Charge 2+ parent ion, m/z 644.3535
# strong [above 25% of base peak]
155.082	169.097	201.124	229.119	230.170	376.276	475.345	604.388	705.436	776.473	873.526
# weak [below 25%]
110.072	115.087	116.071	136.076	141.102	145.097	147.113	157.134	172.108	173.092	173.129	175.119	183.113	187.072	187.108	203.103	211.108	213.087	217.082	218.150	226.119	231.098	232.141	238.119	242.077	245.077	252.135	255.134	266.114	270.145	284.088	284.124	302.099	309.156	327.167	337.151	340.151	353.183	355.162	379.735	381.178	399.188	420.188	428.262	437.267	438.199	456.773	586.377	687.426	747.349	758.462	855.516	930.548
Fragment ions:
mz,ion
141.102,PA-CO internal
145.097,AT-CO internal
155.082,GP internal
169.097,PA internal
173.092,AT internal
187.072,EG internal
201.124,a2
203.103,TE-CO internal
211.108,b2-H2O
213.087,TE-H2O internal
217.082,DE-CO internal
226.119,GPA internal
229.119,b2
230.170,whole tag
231.098,TE internal
245.077,DE internal
252.135,PAT-H2O internal
266.114,EGP-H2O internal
270.145,PAT internal
284.088,DEG-H2O internal
284.124,EGP internal
302.099,DEG internal
327.167,GPAT internal
340.151,b3-H2O
355.162,EGPA internal
376.276,y1
379.735,y5-H2O²⁺
399.188,PATE internal
428.262,y6-H2O²⁺
437.267,y6²⁺
456.773,y7-H2O²⁺
475.345,y2
586.377,y3-H2O
604.388,y3
687.426,y4-H2O
705.436,y4
758.462,y5-H2O
776.473,y5
855.516,y6-H2O
873.526,y6
930.548,y7
Candidates, best first:
1. LDEGPATEVK[TMT6plex] 99%
Modifications: a TMT 6/10/11-plex tag on K10
Formula: C53[13C]4H95N12[15N]O20
Matched intensity: 84%
From protein: Pyruvate dehydrogenase E1 component subunit alpha (Pdha1, Q7KVX1)
Protein positions: 94-103
Taxon: Drosophila melanogaster
Neutral mass: 1286.692 Da

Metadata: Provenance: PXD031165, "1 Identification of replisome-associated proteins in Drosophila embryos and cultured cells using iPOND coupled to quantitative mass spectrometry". The sample analysed here came from Drosophila melanogaster. Recorded for this sample: extract: iPOND streptavidin pull-down of EdU-labelled nascent chromatin; multiplexed conditions: EdU pulse and thymidine chase replicates. Enzyme used for proteolysis: trypsin. Frag. method: HCD.